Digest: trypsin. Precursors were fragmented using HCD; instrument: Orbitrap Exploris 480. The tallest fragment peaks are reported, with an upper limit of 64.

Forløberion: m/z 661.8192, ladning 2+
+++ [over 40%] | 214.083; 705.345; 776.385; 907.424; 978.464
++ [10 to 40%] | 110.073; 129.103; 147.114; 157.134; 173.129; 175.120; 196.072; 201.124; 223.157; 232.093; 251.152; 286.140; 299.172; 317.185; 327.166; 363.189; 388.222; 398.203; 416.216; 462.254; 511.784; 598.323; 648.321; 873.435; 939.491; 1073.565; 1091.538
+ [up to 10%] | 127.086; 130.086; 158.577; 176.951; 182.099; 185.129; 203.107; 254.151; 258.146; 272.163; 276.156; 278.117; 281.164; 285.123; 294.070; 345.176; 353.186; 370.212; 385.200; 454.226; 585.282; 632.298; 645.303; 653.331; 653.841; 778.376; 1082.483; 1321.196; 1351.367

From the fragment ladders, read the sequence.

The precursor appears at m/z 661.8192 with charge 2+; its neutral mass is 1321.624 Da.

Stepping through the y ions from the C-terminus, beginning from water plus a proton (19.018):
y1 147.114: +128.096 = K
y2 276.156: +129.042 = E
y3 363.189: +87.033 = S
y4 462.254: +99.065 = V
y(n) 648.321: +186.067 = a gap, perhaps W, or A + D, or E + G
y(n) 705.345: +57.024 = G
y(n) 776.385: +71.040 = A
y(n) 907.424: +131.039 = M
y(n) 978.464: +71.040 = A
y(n) 1091.538: +113.074 = L/I
Gap from the last y ion to MH+: 231.09 = a gap, perhaps C + K

From a start of one proton (1.007), the b ions read from the N-terminal end:
b(n) 232.093: +231.086 = a gap, perhaps C + K, or C + Q
b(n) 345.176: +113.083 = L/I
b(n) 416.216: +71.040 = A

Partial sequence: <231.086>LAMAG<186.067>VSEK. Read L as L or I.

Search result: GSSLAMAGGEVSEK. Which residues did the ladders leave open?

GSS weighs 231.086, for the gap of 231.086.
GE weighs 186.064, for the gap of 186.067.
Total: 1321.618 Da calculated, 1321.624 Da from the precursor.

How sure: 0.99
Fragment assignments:
147.114	y1
276.156	y2
363.189	y3
462.254	y4
648.321	y6
705.345	y7
776.385	y8
907.424	y9
978.464	y10
1091.538	y11
232.093	b3
345.176	b4
416.216	b5
129.103	y1-H2O
130.086	y1-NH3
258.146	y2-H2O
214.083	b3-H2O
327.166	b4-H2O
398.203	b5-H2O
317.185	a4
388.222	a5
157.134	int(LA-CO)
173.129	int(SL-CO)
185.129	int(LA)
201.124	int(SL)
254.151	int(SLA-H2O)
272.163	int(SLA)
286.140	int(GEV)